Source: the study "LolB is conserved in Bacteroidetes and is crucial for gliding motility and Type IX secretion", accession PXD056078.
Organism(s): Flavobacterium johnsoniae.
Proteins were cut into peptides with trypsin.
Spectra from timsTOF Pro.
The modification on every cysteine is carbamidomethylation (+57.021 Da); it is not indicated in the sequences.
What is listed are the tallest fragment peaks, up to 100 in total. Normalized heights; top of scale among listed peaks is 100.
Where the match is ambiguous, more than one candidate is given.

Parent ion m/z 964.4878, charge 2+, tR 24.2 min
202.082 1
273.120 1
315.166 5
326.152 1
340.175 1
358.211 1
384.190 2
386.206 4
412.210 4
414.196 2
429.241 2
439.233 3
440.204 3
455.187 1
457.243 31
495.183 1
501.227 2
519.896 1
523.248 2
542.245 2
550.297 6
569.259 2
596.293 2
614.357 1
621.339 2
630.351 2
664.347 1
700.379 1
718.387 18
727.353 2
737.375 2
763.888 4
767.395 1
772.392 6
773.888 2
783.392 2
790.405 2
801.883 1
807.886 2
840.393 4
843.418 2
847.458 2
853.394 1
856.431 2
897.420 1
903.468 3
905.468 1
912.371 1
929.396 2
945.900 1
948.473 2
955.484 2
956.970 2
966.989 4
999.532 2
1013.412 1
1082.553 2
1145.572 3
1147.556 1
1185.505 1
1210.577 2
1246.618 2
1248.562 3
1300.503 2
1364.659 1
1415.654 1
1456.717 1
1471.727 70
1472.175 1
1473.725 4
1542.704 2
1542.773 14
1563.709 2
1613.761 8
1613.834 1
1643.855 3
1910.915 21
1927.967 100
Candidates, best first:
  SNIAAPQTGGQGQPAGGAFAK: near certain, 99%
Formula: C82H130N26O28 | Calculated monoisotopic mass: 1926.9548 Da | Matched intensity: 67% | Bonds covered: 10 of 20 | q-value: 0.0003 | Neutral mass: 1926.961 Da | Residues whose order the peaks leave open: S1-N2, P6-Q7, G9-Q11, G12-Q13, G16-K21
Peak labels:
b2 202.08
b3 315.17
a4 358.21
int PQTG 384.19
b4 386.21
b5-H2O 439.23
b5 457.24
y6 550.30
y7 621.34
b7-H2O 664.35
y8 718.39
y16-H2O^2 727.35
b8 783.39
y10 903.47
precursor-H2O^2 955.48
y13 1145.57
b13 1210.58
y14 1246.62
y16 1471.73
y17 1542.77
precursor 1927.97